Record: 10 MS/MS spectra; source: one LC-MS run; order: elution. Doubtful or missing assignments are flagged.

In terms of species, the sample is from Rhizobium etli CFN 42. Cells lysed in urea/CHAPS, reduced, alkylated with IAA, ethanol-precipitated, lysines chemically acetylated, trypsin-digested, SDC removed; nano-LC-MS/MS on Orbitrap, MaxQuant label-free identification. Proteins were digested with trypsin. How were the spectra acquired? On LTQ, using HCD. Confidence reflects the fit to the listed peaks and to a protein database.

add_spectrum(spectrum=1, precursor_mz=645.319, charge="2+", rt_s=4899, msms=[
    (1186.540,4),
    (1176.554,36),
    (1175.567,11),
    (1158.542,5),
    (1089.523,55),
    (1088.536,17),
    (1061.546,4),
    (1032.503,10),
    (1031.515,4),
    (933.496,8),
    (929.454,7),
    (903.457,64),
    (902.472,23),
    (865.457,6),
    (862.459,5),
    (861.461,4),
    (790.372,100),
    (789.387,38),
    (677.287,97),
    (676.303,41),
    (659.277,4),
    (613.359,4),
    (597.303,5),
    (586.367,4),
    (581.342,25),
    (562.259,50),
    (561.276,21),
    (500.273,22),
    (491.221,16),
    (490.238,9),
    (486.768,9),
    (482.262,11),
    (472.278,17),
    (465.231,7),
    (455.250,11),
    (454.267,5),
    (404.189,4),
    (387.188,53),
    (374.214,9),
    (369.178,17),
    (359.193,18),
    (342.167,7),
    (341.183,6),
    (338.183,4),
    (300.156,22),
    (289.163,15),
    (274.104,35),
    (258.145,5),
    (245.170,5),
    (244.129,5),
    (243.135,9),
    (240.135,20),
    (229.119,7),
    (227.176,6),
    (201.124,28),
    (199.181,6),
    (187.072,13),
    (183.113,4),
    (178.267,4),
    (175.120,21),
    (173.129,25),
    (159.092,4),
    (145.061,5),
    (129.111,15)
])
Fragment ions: int SG (145.06), a2+ (173.13), y1+ (175.12), b2-H2O+ (183.11), int GE (187.07), int LL-CO (199.18), b2+ (201.12), int LL (227.18), int LD (229.12), b3-H2O+ (240.14), int EL (243.14), b3+ (258.15), int SGE (274.10), y2+ (289.16), int GEL (300.16), a4+ (359.19), b4-H2O+ (369.18), b4+ (387.19), y3+ (404.19), a5+ (472.28), b5-H2O+ (482.26), y4+ (491.22), b5+ (500.27), y5+ (562.26), b6+ (613.36), y6-H2O+ (659.28), y6+ (677.29), y7+ (790.37), y8+ (903.46), y9+ (1032.50), y10+ (1089.52), y11-H2O+ (1158.54), y11+ (1176.55)
What it could be:
#1 LSGELLDASN[+0.9840]NR [0.90]
#2 LSGELLDASNN[+0.9840]R [0.10]

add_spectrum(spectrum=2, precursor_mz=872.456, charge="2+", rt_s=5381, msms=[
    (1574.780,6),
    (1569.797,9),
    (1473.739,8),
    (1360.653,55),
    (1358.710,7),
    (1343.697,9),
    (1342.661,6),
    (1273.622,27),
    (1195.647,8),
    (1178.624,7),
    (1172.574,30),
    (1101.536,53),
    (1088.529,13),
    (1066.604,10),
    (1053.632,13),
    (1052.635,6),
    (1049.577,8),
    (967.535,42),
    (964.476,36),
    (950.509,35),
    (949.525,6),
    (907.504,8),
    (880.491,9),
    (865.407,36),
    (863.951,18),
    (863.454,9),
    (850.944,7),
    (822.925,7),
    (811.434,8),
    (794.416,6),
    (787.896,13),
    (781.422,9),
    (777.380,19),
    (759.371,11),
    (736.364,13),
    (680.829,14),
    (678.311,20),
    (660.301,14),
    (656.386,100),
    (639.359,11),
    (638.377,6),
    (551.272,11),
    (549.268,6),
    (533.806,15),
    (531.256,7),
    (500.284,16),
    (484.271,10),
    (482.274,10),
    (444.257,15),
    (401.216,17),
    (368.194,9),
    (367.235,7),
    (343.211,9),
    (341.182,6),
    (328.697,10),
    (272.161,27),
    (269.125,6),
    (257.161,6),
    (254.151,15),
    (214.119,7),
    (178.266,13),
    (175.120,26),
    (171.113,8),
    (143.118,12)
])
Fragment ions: y1+ (175.12), b3+ (214.12), b5-H2O+ (368.19), y3+ (401.22), int VRPE (482.27), y8++ (484.27), b6-H2O+ (531.26), y9++ (533.81), b6+ (549.27), y5-H2O+ (638.38), y5-NH3+ (639.36), y5+ (656.39), b7-H2O+ (660.30), b7+ (678.31), b8-H2O+ (759.37), b8+ (777.38), y14++ (794.42), y15++ (822.93), precursor-H2O++ (863.45), precursor-NH3++ (863.95), y8-H2O+ (949.53), y8-NH3+ (950.51), y8+ (967.54), y9-NH3+ (1049.58), y9+ (1066.60), b11+ (1088.53), y10-NH3+ (1178.62), y10+ (1195.65), b13+ (1343.70), y11+ (1358.71), b15+ (1569.80)
What it could be:
#1 VGGATYQ[+0.9840]VPVDVRPER [0.99]

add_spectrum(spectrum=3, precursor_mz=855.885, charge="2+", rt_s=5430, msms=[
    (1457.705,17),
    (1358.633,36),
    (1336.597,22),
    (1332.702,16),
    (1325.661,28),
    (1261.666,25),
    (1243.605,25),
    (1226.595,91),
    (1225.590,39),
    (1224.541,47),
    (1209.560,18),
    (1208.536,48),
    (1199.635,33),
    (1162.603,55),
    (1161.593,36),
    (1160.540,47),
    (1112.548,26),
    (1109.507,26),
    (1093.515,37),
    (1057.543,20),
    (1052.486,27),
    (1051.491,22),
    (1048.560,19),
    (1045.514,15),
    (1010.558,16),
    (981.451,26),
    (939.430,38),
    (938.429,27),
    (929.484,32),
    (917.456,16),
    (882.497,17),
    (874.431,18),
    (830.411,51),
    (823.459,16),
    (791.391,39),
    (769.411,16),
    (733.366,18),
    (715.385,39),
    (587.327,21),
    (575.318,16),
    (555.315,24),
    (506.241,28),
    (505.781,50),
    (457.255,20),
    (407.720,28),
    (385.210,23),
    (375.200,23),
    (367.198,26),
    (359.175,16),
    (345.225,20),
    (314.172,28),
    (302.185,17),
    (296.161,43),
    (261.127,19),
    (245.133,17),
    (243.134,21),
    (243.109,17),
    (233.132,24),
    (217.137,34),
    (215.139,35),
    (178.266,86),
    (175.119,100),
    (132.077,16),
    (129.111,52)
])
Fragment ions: y1+ (175.12), a2+ (217.14), b2+ (245.13), b3+ (359.18), y3+ (375.20), y4+ (506.24), y6+ (733.37), y8-CH4SO+ (917.46), y8+ (981.45), y10-CH4SO+ (1045.51), y9+ (1052.49), y10+ (1109.51), y11-CH4SO+ (1160.54), y11+ (1224.54)
What it could be:
#1 MLNQN[+0.9840]GATM[+15.9949]QVMAER [0.90]

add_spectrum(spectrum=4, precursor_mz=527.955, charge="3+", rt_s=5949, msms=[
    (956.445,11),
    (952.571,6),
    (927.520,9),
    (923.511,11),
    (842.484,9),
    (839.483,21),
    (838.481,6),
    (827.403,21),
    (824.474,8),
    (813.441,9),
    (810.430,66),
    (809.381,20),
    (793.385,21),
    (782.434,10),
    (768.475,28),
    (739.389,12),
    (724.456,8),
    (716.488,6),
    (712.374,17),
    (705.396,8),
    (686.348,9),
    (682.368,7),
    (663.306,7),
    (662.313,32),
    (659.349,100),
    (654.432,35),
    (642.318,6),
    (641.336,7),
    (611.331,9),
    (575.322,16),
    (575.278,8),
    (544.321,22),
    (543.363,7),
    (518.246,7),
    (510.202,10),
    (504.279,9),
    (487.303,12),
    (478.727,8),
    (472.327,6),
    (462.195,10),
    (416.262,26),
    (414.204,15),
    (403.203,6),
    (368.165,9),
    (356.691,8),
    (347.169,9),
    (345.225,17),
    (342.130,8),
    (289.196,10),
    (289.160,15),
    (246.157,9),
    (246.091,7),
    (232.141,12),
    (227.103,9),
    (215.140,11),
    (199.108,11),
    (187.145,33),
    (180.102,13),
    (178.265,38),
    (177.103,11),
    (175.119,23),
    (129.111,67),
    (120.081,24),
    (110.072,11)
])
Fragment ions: immonium H (110.07), immonium F (120.08), y1+ (175.12), a2+ (177.10), y2+ (246.16), y3+ (345.23), y4+ (416.26), y5+ (487.30), y6+ (544.32), b6+ (611.33), y7-NH3+ (642.32), y7+ (659.35), b7+ (682.37), b8+ (739.39), a9+ (782.43), b9+ (810.43), b10+ (923.51)
What it could be:
#1 GFVGHIAGAIN[+0.9840]GAAVAR [0.99]

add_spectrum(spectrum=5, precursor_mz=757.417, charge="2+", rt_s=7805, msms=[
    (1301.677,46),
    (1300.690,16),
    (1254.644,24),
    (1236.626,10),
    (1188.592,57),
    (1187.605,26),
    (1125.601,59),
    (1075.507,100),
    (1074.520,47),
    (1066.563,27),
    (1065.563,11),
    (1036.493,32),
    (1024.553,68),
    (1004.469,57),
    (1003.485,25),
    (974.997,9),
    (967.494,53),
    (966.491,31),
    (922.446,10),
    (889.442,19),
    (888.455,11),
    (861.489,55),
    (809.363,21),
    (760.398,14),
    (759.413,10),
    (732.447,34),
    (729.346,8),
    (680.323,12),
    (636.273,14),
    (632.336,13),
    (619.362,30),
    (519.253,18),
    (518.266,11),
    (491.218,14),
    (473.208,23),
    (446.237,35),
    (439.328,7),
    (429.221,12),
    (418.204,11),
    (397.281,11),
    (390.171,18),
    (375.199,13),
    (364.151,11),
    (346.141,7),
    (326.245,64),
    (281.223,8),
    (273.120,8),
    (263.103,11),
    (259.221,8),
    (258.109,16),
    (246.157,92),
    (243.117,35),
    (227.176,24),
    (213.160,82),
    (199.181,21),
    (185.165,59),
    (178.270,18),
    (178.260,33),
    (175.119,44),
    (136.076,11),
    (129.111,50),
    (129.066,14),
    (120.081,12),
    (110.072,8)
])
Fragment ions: y1+ (175.12), a2+ (185.17), b2+ (213.16), y2+ (246.16), b3+ (326.25), y4+ (418.20), b4+ (439.33), y5+ (519.25), y6+ (632.34), y7+ (760.40), y8+ (889.44), y9+ (1004.47), y10+ (1075.51), y11+ (1188.59), y12+ (1301.68)
What it could be:
#1 VILLADEQLTGN[+0.9840]AR [0.99]

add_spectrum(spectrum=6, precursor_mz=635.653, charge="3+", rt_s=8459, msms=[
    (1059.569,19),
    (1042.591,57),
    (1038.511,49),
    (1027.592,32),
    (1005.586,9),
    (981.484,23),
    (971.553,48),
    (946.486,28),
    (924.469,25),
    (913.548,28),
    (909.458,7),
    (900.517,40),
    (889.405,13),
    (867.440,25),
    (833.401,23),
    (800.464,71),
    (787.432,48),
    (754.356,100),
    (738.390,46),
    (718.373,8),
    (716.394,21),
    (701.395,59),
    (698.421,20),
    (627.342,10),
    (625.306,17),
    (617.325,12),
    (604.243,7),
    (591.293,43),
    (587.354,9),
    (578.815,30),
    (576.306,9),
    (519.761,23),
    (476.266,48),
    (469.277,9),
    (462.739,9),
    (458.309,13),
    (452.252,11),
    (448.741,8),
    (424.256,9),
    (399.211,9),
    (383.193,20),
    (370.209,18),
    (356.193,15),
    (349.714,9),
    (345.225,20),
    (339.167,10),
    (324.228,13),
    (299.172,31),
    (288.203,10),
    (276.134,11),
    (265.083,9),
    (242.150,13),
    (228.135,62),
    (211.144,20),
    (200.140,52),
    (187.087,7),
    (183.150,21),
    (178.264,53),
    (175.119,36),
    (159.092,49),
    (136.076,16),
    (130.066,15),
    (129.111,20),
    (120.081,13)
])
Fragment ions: immonium Y (136.08), immonium W (159.09), y1+ (175.12), y2+ (288.20), b3+ (399.21), b7++ (462.74), y4+ (476.27), b8++ (519.76), b9++ (576.31), y5+ (591.29), b5+ (625.31), b6+ (738.39), y6+ (754.36), y7+ (867.44), b7+ (924.47), y8+ (981.48), b8+ (1038.51)
What it could be:
#1 NQRPELWNIYN[+0.9840]GMIR [0.99]

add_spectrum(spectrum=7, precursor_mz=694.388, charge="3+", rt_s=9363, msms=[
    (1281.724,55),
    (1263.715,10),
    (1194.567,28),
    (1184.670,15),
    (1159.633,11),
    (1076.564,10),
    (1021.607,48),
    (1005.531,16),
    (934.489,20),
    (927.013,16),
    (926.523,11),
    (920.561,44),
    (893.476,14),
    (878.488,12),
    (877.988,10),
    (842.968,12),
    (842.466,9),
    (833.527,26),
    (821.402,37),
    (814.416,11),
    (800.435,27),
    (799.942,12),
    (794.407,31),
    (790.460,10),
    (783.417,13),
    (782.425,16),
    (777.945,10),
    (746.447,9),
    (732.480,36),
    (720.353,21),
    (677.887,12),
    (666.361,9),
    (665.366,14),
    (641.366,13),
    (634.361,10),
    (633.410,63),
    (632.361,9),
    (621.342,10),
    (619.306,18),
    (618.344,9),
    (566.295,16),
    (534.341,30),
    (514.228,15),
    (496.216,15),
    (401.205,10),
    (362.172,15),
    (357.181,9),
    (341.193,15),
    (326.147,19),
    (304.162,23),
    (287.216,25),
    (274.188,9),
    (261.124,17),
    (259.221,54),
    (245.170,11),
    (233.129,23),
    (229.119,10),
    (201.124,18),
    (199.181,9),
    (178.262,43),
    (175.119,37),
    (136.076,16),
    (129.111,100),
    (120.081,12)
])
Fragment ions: y1+ (175.12), a2+ (201.12), b2+ (229.12), y6-H2O++ (341.19), y13++ (677.89), y15++ (777.95), y16++ (842.47), y16++ isotope (842.97), y17++ (877.99), y17++ isotope (878.49), y11+ (1184.67)
What it could be:
#1 EVPAESLAVGAIIMVRPGDR with an M+1 precursor [0.85]
#2 something else [0.15]

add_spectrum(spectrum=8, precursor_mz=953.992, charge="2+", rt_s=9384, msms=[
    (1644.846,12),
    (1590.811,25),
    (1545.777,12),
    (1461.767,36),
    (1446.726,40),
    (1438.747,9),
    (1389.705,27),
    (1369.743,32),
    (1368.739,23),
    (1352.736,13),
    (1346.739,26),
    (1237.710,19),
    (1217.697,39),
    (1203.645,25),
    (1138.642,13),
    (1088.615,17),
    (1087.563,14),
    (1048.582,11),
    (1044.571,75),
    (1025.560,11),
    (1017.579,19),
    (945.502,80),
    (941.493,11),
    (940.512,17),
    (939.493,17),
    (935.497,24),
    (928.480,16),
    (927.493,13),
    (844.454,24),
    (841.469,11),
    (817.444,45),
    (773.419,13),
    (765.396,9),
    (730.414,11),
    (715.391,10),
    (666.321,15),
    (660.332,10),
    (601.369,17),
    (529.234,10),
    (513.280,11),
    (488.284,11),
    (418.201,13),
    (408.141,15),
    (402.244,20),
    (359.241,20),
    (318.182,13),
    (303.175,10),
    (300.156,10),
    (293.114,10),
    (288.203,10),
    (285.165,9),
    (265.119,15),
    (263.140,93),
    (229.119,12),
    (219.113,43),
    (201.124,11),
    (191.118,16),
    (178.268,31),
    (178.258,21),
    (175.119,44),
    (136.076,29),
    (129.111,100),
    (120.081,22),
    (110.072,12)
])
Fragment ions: -
What it could be: not identified

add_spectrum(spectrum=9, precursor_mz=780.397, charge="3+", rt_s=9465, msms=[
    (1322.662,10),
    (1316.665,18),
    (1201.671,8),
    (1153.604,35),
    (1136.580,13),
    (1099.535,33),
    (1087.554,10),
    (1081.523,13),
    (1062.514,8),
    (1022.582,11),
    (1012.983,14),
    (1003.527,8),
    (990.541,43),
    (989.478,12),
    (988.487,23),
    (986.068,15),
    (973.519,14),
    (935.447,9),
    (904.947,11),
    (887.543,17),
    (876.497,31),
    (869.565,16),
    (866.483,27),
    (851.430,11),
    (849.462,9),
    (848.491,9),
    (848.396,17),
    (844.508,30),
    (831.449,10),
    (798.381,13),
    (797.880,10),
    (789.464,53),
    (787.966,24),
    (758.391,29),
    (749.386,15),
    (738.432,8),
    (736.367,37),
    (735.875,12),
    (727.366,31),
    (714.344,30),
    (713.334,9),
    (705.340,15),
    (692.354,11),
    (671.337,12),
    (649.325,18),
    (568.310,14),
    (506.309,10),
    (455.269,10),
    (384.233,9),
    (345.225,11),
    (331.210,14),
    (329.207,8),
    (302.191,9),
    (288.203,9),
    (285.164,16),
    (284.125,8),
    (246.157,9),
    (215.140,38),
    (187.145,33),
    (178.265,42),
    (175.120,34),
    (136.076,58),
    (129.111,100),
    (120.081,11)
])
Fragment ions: immonium F (120.08), immonium Y (136.08), y1+ (175.12), a2+ (187.15), b2+ (215.14), y3+ (331.21), y14++ (797.88), y14++ isotope (798.38), y15++ (848.40), y7+ (851.43), y16++ (904.95), y8+ (988.49), y18++ (1012.98), y19++ (1062.51), y9+ (1087.55)
What it could be:
#1 TLVSEITGSESFVHLEYDGVR with an M+1 precursor [0.90]

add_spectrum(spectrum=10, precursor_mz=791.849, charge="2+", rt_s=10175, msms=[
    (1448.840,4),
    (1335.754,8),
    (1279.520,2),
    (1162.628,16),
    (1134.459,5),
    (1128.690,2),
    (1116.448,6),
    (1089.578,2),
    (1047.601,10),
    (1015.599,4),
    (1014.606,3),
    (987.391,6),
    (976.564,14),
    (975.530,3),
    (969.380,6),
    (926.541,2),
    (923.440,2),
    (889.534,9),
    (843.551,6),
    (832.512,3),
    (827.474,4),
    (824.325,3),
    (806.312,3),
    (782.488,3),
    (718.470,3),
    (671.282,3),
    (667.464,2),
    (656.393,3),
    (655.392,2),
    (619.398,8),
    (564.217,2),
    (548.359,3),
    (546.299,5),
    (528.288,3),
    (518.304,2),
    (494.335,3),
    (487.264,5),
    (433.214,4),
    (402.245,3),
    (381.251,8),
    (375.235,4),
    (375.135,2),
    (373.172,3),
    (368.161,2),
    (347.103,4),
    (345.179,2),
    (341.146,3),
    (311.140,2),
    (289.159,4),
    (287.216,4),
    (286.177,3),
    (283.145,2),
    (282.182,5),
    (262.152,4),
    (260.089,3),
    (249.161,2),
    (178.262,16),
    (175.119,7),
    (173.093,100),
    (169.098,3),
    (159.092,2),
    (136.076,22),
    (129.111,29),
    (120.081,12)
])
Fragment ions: immonium F (120.08), immonium Y (136.08), y2+ (173.09), y3+ (286.18), int C[+57.0215]DA (347.10), int GYF (368.16), b3+ (375.14), b8-H2O+ (806.31), b8+ (824.33), b9-H2O+ (969.38), b9+ (987.39), b10-H2O+ (1116.45), b10+ (1134.46), b11-H2O+ (1279.52)
What it could be:
#1 VC[+57.0215]DAYGTGYFYIPG [0.90]